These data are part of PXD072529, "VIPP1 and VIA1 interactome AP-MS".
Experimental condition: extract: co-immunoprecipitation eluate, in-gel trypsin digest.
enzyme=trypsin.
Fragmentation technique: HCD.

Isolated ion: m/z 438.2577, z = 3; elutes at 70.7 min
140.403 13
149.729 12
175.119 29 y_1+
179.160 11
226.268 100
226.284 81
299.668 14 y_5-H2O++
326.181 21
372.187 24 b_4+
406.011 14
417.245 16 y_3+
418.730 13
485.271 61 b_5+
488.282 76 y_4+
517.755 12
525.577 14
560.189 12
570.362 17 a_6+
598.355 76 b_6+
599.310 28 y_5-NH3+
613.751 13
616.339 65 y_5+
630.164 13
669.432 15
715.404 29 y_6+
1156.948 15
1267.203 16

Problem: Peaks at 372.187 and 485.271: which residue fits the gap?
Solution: The peaks are 113.084 apart, matching leucine or isoleucine (L/I) with residue mass 113.084.

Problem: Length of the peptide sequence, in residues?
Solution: Number of residues: 12.

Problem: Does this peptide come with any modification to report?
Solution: No reportable modification.

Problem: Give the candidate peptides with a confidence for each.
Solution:
* KGADILVQALER: near certain

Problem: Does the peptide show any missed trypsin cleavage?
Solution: n = 1; after K1.